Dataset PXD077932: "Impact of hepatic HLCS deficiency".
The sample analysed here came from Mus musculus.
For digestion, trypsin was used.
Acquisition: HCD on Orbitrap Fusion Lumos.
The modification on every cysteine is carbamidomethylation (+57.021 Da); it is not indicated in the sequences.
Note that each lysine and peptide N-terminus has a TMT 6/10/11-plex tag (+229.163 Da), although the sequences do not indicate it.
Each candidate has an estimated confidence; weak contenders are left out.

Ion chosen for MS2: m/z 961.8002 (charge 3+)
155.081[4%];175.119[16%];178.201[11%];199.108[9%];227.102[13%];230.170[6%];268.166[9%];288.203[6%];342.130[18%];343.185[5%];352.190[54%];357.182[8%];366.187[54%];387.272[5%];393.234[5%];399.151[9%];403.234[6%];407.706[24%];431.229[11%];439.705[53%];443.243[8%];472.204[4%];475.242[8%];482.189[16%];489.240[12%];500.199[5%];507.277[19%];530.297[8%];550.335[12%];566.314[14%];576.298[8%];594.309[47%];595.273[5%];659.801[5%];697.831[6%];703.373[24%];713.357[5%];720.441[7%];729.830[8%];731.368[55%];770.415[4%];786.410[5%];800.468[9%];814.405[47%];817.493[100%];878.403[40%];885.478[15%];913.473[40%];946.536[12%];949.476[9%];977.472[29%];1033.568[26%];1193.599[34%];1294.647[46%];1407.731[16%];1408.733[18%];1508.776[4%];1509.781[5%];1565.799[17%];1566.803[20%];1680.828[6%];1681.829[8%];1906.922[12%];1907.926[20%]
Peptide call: YNSHM[Oxidation]VPEDGTLTCSEPGIYVLR
Estimated confidence: 99%
Alternatives: none
Mass error: +0.2 ppm; Bonds covered: 20 of 22; From protein: SEC14-like protein 2 (Sec14l2, Q99J08); Organism: Mus musculus; Neutral mass: 2882.379 Da; Stretches of unproven order: P7-E8, G18-I19
Peak assignments:
155.081[4%] internal PG;175.119[16%] y1;178.201[11%] unknown;199.108[9%] internal PE-CO;227.102[13%] internal PE;230.170[6%] whole tag;268.166[9%] internal PGI;288.203[6%] y2;342.130[18%] internal PED;343.185[5%] unknown;352.190[54%] unknown;357.182[8%] b4-H2O++;366.187[54%] b4++;387.272[5%] y3;393.234[5%] b1;399.151[9%] internal PEDG;403.234[6%] unknown;407.706[24%] unknown;431.229[11%] internal PGIY;439.705[53%] b5++;443.243[8%] unknown;472.204[4%] unknown;475.242[8%] unknown;482.189[16%] unknown;489.240[12%] b6++;500.199[5%] internal PEDGT;507.277[19%] b2;530.297[8%] internal PGIYV;550.335[12%] y4;566.314[14%] a3;576.298[8%] b3-H2O;594.309[47%] b3;595.273[5%] unknown;659.801[5%] b9++;697.831[6%] unknown;703.373[24%] a4;713.357[5%] b4-H2O;720.441[7%] y6;729.830[8%] b11-H2O++;731.368[55%] b4;770.415[4%] unknown;786.410[5%] unknown;800.468[9%] y7-NH3;814.405[47%] b5-CH4SO;817.493[100%] y7;878.403[40%] b5;885.478[15%] unknown;913.473[40%] b6-CH4SO;946.536[12%] y8;949.476[9%] a6;977.472[29%] b6;1033.568[26%] y9;1193.599[34%] y10;1294.647[46%] y11;1407.731[16%] y12;1408.733[18%] y12 isotope;1508.776[4%] y13;1509.781[5%] y13 isotope;1565.799[17%] y14;1566.803[20%] y14 isotope;1680.828[6%] y15;1681.829[8%] y15 isotope;1906.922[12%] y17;1907.926[20%] y17 isotope